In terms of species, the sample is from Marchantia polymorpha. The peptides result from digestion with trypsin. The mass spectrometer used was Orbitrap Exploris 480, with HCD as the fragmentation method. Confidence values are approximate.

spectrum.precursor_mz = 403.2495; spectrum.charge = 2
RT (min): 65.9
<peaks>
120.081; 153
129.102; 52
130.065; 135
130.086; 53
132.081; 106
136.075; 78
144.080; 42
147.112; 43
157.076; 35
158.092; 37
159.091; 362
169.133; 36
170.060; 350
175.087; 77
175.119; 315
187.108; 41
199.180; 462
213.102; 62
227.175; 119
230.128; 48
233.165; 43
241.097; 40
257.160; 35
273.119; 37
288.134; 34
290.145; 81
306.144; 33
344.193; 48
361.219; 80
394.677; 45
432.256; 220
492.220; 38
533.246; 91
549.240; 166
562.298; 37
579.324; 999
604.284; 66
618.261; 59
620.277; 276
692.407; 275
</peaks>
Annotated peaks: 175.12 = y1 +R | 361.22 = y3 +SV | 432.26 = y4 +A | 579.32 = y5 +F | 692.41 = y6 +L | 227.18 = b2 +IL | 158.09 = y1-NH3 | 257.16 = y2-NH3 | 344.19 = y3-NH3 | 562.30 = y5-NH3 | 199.18 = a2 | 187.11 = internal SV | 288.13 = internal FAS-H2O | 306.14 = internal FAS | 120.08 = imm. F
Putative peptide: ILFASVR 0.98
Mods: none; Formula: C38H64N10O9; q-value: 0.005; Order taken from the database: S5-V6